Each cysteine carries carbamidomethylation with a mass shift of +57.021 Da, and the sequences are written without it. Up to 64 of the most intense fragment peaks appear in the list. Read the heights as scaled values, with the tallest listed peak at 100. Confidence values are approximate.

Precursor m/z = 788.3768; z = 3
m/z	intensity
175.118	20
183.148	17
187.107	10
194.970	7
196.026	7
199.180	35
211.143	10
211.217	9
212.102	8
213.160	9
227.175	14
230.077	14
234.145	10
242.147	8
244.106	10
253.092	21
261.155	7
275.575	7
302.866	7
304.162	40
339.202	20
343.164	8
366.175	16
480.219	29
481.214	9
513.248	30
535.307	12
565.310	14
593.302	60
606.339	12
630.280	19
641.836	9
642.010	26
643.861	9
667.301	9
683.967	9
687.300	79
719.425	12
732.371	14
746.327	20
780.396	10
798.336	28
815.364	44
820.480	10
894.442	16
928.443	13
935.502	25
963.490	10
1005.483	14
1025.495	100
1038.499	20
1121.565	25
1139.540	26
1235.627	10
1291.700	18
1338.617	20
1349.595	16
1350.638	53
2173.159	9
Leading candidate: DHINLPGFSGWNPLQGPNDER (99%)
PTMs: none; Elemental formula: C104H151N31O33; Calculated mass: 2362.1091 Da; Precursor mass error: -0.2 ppm; Matched intensity: 59%; Backbone bonds with an ion: 14 of 20; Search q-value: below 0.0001; Measured neutral mass: 2362.109 Da
Marked peaks:
175.118	20	y1
183.148	17	int(LP-CO)
187.107	10	unassigned
194.970	7	unassigned
196.026	7	unassigned
199.180	35	unassigned
211.143	10	int(LP)
211.217	9	unassigned
212.102	8	int(NP)
213.160	9	unassigned
227.175	14	unassigned
230.077	14	int(ND)
234.145	10	unassigned
242.147	8	int(LQ)
244.106	10	int(GW)
253.092	21	b2
261.155	7	unassigned
275.575	7	unassigned
302.866	7	unassigned
304.162	40	y2
339.202	20	int(PLQ)
343.164	8	unassigned
366.175	16	b3
480.219	29	b4
481.214	9	unassigned
513.248	30	y9 2+
535.307	12	unassigned
565.310	14	a5
593.302	60	b5
606.339	12	unassigned
630.280	19	y5
641.836	9	unassigned
642.010	26	unassigned
643.861	9	unassigned
667.301	9	unassigned
683.967	9	unassigned
687.300	79	y6
719.425	12	unassigned
732.371	14	unassigned
746.327	20	unassigned
780.396	10	unassigned
798.336	28	y7-NH3
815.364	44	y7
820.480	10	unassigned
894.442	16	b8
928.443	13	y8
935.502	25	unassigned
963.490	10	unassigned
1005.483	14	unassigned
1025.495	100	y9
1038.499	20	b10
1121.565	25	unassigned
1139.540	26	y10
1235.627	10	unassigned
1291.700	18	unassigned
1338.617	20	b12
1349.595	16	unassigned
1350.638	53	unassigned
2173.159	9	unassigned
Likely also present: LLDNWDTLASTLSK [z=2] - b2 227.175, y2 234.145, y5 535.307, y6 606.339, y7 719.425, y9 935.502, y11 1235.627

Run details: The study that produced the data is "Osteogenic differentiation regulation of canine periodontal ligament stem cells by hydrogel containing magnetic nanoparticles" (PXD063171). Organism(s): Canis lupus lupus. The peptides come from proteins digested with trypsin. Data acquired on Q Exactive.